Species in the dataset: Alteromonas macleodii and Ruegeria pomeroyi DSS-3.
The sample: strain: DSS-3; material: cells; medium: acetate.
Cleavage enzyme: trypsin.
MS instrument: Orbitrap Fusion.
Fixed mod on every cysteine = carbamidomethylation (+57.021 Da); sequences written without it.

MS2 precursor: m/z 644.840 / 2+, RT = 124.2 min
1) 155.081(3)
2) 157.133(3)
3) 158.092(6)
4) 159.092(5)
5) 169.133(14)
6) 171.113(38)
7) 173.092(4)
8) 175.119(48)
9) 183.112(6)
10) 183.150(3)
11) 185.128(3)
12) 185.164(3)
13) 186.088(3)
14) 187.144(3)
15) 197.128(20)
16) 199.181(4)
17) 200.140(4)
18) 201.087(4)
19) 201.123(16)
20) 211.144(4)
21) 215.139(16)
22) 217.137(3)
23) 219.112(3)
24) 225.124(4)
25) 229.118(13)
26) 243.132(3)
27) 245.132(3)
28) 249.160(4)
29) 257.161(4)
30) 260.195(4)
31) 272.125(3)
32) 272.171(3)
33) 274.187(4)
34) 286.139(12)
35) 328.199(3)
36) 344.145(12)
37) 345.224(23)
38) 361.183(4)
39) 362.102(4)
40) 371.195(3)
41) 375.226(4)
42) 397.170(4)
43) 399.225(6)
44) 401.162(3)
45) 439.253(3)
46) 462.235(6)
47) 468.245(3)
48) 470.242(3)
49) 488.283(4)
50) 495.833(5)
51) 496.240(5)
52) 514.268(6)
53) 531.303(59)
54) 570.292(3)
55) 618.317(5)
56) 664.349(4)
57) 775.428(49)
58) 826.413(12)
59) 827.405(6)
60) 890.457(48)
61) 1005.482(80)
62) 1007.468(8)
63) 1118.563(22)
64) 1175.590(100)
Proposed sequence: IGLDDMIWAVR [99%]
Modified residues: none
Matched intensity: 73%
Bonds covered: 9 of 10
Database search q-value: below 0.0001
Observed mass: 1287.665 Da
Peak identities: 158.092 y1-NH3, 159.092 imm. W, 171.113 b2, 175.119 y1, 201.123 int LD-CO, 217.137 int MI-CO, 229.118 int LD, 245.132 int MI, 257.161 y2-NH3, 274.187 y2, 286.139 int GLD, 328.199 y3-NH3, 344.145 int LDD, 345.224 y3, 362.102 int DDM, 399.225 b4, 496.240 b5-H2O, 531.303 y4, 775.428 y6, 890.457 y7, 1005.482 y8, 1118.563 y9, 1175.590 y10